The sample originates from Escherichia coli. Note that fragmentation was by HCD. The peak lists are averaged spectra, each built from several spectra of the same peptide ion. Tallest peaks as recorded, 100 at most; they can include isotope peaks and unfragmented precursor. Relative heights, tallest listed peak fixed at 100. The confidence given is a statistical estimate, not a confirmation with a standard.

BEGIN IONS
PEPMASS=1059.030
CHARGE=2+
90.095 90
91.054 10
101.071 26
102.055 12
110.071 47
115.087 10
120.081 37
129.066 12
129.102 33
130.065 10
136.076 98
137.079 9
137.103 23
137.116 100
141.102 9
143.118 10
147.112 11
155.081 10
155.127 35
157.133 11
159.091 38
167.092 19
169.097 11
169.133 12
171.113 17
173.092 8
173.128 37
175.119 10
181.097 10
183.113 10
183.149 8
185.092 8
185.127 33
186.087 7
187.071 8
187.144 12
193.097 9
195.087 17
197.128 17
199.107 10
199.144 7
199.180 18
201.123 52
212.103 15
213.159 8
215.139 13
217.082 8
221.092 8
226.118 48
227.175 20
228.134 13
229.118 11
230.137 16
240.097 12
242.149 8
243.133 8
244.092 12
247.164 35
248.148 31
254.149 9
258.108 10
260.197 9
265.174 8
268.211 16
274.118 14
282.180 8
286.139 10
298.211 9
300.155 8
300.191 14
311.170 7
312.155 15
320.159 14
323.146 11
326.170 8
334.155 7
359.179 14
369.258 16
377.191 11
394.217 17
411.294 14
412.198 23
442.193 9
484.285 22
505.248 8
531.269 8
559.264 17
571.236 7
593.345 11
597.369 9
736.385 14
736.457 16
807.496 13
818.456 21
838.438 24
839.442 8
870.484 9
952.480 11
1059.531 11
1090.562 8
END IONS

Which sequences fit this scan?
QK[Label:13C(6)15N(2)]EQFSDGVGYSWIDTLK[Label:13C(6)15N(2)]
ID confidence: 99%

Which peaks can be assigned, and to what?
101.07,a1
102.06,imm. E
120.08,imm. F
136.08,imm. Y
137.08,imm. Y isotope
137.12,y1-H2O
155.13,y1
159.09,imm. W
247.16,b2-H2O
248.15,b2-NH3
265.17,b2
268.21,y2
320.16,int(VGY)
369.26,y3
377.19,b3-NH3
394.22,b3
484.29,y4
505.25,b4-NH3
597.37,y5
870.48,y7
1090.56,y9

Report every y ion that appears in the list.
y1, y2, y3, y4, y5, y7 and y9.

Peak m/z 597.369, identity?
m/z 597.369 is identified as y5, representing the last 5 residues (IDTLK), charge 1+.